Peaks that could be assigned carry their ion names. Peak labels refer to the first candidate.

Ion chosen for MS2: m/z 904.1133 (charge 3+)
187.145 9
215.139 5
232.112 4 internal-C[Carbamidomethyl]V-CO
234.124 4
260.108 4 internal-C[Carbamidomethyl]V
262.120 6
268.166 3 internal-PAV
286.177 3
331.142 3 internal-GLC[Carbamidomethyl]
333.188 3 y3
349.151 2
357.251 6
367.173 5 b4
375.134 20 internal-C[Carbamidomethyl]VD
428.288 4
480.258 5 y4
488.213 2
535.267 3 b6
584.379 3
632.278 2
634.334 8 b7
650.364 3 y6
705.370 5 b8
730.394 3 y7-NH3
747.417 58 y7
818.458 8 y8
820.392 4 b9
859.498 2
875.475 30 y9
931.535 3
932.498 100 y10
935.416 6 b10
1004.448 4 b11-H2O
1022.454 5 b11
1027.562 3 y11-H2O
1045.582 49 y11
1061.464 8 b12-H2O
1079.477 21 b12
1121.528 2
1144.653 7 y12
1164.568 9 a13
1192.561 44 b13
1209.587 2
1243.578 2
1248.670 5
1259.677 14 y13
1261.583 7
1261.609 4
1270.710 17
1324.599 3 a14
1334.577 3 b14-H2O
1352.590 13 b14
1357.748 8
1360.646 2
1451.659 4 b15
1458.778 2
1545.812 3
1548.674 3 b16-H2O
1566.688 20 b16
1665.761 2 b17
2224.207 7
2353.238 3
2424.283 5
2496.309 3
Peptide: ATGHPAVADDSGLC[Carbamidomethyl]VDVLGGAPGIFSAR - almost certain
Modified residues: carbamidomethylation on C14
Theoretical neutral mass: 2709.3181 Da
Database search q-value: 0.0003
Protein match: dITP/XTP pyrophosphatase (rdgB, A0ABY3Z7S4)
Position in protein: 63-90
Neutral mass: 2709.318 Da
Order not fixed by the main ion series: A1-H4, P5-A6, G23-I24, S26-R28

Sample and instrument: The sample material stems from Streptomyces rimosus subsp. rimosus. Peptides were generated by digestion with trypsin. The instrument was Q Exactive HF. Fragment m/z values are singly charged equivalents where a charge could be assigned, and as recorded otherwise.